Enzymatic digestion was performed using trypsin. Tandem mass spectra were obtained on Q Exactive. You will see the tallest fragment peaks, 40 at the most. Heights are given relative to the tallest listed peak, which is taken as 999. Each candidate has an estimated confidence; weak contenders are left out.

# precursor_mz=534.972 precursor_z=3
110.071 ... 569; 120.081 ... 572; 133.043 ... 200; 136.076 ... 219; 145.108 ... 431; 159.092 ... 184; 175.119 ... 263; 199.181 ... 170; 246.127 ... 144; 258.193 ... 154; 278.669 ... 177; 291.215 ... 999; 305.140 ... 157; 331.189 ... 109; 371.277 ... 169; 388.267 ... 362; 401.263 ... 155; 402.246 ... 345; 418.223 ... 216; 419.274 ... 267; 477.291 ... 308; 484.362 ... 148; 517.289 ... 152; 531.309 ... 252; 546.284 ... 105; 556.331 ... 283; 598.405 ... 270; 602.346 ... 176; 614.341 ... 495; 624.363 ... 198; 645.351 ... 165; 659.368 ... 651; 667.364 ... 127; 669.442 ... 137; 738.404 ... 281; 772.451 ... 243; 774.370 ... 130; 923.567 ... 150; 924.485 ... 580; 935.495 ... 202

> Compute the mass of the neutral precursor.
1601.894 Da, i.e. (m/z − 1.00728) × 3.

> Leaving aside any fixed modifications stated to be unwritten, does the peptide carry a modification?
Yes. On the peptide: an iTRAQ 4-plex tag on the N-terminus, carbamidomethylation on C1 and an iTRAQ 4-plex tag on K11.

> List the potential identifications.
1. [iTRAQ4plex]-C[Carbamidomethyl]LLAGLFQHQK[iTRAQ4plex] | near certain

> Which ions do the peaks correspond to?
291.215 (y1); 659.368 (b5); 120.081 (immonium F); 110.071 (immonium H); 145.108 (whole tag); 402.246 (y2-NH3); 556.331 (y3); 419.274 (y2); 531.309 (b3); 772.451 (b6); 418.223 (b2); 133.043 (immonium C(cam)); 278.669 (y3 2+); 602.346 (b4); 305.140 (b1); 401.263 (y2-H2O); 667.364 (y4-NH3)

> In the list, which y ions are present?
y1, y2 and y3.

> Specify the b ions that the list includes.
b1, b2, b3, b4, b5 and b6.